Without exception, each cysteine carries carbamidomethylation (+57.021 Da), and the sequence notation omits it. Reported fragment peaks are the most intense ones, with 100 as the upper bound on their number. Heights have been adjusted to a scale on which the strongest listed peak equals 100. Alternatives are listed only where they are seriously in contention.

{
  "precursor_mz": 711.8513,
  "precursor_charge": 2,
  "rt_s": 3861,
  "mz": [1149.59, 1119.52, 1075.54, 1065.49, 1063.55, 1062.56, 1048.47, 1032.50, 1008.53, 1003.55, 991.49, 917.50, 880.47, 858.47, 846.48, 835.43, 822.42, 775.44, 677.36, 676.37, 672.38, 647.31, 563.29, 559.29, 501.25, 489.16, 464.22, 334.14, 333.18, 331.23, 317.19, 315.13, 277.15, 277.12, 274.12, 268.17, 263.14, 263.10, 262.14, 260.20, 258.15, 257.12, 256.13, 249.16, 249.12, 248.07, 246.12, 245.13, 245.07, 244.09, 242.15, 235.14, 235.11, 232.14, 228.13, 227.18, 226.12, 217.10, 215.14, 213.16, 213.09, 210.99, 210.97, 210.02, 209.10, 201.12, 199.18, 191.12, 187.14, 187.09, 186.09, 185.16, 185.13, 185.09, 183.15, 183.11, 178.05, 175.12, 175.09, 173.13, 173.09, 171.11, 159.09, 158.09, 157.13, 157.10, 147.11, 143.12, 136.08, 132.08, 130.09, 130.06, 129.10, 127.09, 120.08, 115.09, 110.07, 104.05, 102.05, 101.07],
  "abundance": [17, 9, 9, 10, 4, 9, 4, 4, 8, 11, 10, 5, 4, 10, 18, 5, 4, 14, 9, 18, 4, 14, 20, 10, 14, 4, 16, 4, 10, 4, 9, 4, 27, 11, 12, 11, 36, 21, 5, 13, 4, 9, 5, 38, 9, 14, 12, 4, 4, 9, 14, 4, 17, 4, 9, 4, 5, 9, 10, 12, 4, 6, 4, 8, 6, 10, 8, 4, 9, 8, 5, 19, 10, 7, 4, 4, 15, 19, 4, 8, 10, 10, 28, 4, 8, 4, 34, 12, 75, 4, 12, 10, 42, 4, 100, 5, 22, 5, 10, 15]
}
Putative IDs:
  FDENAAVIVMADK (prob. 0.99)
Mods: none
Precursor error: +1.4 ppm
Matched intensity: 31%
Backbone bonds with an ion: 10 of 12
Precursor neutral mass: 1421.688 Da
Peak assignments: 102.05 immonium E | 104.05 immonium M | 120.08 immonium F | 129.10 y1-H2O | 130.09 y1-NH3 | 147.11 y1 | 235.11 a2 | 242.15 int. AAV | 257.12 int. NAA | 262.14 y2 | 263.10 b2 | 315.13 int. ENA | 333.18 y3 | 464.22 y4 | 489.16 b4-NH3 | 563.29 y5 | 676.37 y6 | 775.44 y7 | 846.48 y8 | 917.50 y9

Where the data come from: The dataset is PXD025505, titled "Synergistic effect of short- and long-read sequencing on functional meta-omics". Experimental condition: organism: human gut metagenome; material: feces; clinical group: healthy; extract: protein fraction from sequential DNA/RNA/protein extraction, in-gel tryptic digest. Digestion: trypsin. Data acquired on Q Exactive HF.